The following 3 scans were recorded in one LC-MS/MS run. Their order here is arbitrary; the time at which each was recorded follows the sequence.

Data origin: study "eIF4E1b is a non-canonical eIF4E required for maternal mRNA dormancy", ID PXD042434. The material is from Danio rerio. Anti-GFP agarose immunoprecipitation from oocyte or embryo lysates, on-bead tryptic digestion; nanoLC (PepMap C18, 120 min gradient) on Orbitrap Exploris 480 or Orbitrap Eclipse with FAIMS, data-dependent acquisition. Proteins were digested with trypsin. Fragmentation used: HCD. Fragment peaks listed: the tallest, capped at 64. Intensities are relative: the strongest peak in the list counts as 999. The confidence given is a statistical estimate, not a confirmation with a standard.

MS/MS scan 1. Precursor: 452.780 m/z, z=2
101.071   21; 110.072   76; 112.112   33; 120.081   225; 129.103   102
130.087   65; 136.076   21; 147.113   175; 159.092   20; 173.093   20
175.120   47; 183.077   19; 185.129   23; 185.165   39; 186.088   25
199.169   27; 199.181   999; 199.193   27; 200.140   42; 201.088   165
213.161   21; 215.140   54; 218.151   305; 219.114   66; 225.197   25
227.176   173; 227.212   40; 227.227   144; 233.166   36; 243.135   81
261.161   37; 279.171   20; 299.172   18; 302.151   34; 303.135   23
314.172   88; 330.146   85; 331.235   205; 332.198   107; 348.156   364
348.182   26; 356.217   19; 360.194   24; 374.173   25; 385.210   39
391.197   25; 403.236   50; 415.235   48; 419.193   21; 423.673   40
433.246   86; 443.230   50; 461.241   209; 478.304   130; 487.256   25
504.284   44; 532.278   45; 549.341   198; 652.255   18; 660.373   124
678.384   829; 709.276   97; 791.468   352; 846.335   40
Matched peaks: 120.081 = Imm-F, 129.103 = y1-H2O, 130.087 = y1-NH3, 147.113 = y1, 173.093 = internal-EA-CO, 183.077 = internal-EA-H2O, 185.129 = internal-LA, 199.181 = a2, 200.140 = y2-H2O, 201.088 = internal-EA, 215.140 = internal-IE-CO, 218.151 = y2, 219.114 = internal-AF, 227.176 = b2, 233.166 = internal-FL-CO, 243.135 = internal-IE, 261.161 = internal-FL, 314.172 = internal-IEA, 330.146 = internal-EAF-H2O, 331.235 = y3, 332.198 = internal-AFL, 348.156 = internal-EAF, 356.217 = b3, 403.236 = internal-AFLA, 461.241 = internal-IEAF, 478.304 = y4, 549.341 = y5, 660.373 = y6-H2O, 678.384 = y6, 791.468 = y7
Peptide call: IIEAFLAK - 99%
Elution time: 66.2 minutes

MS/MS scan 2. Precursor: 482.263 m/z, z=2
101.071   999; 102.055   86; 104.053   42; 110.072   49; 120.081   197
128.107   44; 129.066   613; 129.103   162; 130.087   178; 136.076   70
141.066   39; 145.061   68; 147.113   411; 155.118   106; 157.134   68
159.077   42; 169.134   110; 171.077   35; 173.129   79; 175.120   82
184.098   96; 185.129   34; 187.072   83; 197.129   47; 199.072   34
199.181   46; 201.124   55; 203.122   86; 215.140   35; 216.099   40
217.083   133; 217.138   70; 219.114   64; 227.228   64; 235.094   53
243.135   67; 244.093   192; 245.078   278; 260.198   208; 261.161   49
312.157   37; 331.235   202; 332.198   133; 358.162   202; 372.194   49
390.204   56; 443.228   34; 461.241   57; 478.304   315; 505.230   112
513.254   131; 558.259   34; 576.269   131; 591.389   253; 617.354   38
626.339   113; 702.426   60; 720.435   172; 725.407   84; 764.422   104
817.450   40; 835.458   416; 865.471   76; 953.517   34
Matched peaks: 101.071 = a2, 102.055 = Imm-E, 120.081 = Imm-F, 129.066 = b2, 129.103 = y1-H2O, 130.087 = y1-NH3, 147.113 = y1, 157.134 = internal-AI-CO, 159.077 = internal-AD-CO, 185.129 = internal-AI, 187.072 = internal-AD, 215.140 = internal-EL-CO, 216.099 = a3, 217.083 = internal-DE-CO, 219.114 = internal-FA, 243.135 = internal-EL, 244.093 = b3, 245.078 = internal-DE, 260.198 = y2, 261.161 = internal-LF, 331.235 = y3, 332.198 = internal-LFA, 358.162 = internal-DEL, 372.194 = internal-ELF-H2O, 390.204 = internal-ELF, 461.241 = internal-ELFA, 478.304 = y4, 505.230 = internal-DELF, 591.389 = y5, 702.426 = y6-H2O, 720.435 = y6, 817.450 = y7-H2O, 835.458 = y7
Peptide call: GADELFAIK - 99%
Elution time: 72.0 minutes

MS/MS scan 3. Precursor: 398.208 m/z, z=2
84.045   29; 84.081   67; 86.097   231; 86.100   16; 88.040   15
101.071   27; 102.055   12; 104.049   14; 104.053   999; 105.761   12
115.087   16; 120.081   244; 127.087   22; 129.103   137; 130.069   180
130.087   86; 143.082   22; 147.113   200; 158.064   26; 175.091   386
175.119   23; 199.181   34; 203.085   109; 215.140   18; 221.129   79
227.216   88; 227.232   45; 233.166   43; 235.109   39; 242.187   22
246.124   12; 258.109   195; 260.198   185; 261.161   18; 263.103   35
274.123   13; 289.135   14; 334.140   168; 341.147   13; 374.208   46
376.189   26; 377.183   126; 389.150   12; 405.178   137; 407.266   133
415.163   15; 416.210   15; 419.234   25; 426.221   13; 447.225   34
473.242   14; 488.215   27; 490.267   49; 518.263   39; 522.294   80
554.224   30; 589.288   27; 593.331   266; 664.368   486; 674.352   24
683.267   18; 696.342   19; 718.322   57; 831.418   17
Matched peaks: 84.081 = Imm-K-NH3, 86.097 = Imm-L/I, 88.040 = Imm-D, 104.053 = Imm-M, 115.087 = internal-AA-CO, 120.081 = Imm-F, 129.103 = y1-H2O, 130.087 = y1-NH3, 143.082 = internal-AA, 147.113 = y1, 175.091 = a2, 203.085 = b2, 233.166 = internal-FL-CO, 235.109 = internal-DF-CO, 242.187 = y2-H2O, 246.124 = a3, 258.109 = internal-AAD, 260.198 = y2, 261.161 = internal-FL, 263.103 = internal-DF, 274.123 = b3, 334.140 = internal-ADF, 376.189 = internal-DFL, 389.150 = b4, 405.178 = internal-AADF, 407.266 = y3, 447.225 = internal-ADFL, 522.294 = y4, 593.331 = y5, 664.368 = y6
Peptide call: MAADFLK - 99%
Elution time: 54.1 minutes